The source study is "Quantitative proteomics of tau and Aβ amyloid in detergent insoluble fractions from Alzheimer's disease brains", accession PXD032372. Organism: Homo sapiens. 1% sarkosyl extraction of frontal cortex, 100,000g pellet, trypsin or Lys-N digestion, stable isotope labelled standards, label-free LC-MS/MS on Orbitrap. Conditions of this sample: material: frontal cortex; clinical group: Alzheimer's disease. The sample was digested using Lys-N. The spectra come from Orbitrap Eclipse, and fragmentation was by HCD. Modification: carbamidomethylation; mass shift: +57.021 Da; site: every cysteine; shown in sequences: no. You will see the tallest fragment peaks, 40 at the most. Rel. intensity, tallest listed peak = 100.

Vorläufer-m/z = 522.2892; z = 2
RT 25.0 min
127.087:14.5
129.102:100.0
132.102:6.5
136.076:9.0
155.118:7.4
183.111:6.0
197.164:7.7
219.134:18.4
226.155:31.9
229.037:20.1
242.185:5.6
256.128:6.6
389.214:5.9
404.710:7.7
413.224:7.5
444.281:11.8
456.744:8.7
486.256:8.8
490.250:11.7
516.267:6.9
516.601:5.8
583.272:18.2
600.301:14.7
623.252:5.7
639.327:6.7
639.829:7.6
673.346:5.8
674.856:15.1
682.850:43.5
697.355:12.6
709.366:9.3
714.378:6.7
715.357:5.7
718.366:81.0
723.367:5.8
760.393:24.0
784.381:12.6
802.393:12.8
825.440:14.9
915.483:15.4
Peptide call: KLEDNPKSL
Confidence: 0.99
Modifications: none
Elemental formula: C45H78N12O16
Theoretical neutral mass: 1042.5659 Da
Backbone bonds with an ion: 8 of 8
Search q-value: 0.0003
From protein: Elongation factor 1-alpha 2 (EEF1A2, Q05639)
Neutral mass: 1042.564 Da
Residues the ladder does not order: none
Marked peaks:
127.087:14.5 = none
129.102:100.0 = none
132.102:6.5 = y1
136.076:9.0 = none
155.118:7.4 = none
183.111:6.0 = none
197.164:7.7 = none
219.134:18.4 = y2
226.155:31.9 = none
229.037:20.1 = none
242.185:5.6 = b2
256.128:6.6 = none
389.214:5.9 = none
404.710:7.7 = b7-NH3^2
413.224:7.5 = b7^2
444.281:11.8 = y4
456.744:8.7 = b8^2
486.256:8.8 = b4
490.250:11.7 = none
516.267:6.9 = none
516.601:5.8 = none
583.272:18.2 = b5-NH3
600.301:14.7 = b5
623.252:5.7 = none
639.327:6.7 = none
639.829:7.6 = none
673.346:5.8 = y6
674.856:15.1 = none
682.850:43.5 = none
697.355:12.6 = b6
709.366:9.3 = none
714.378:6.7 = none
715.357:5.7 = none
718.366:81.0 = none
723.367:5.8 = none
760.393:24.0 = none
784.381:12.6 = y7-H2O
802.393:12.8 = y7
825.440:14.9 = b7
915.483:15.4 = y8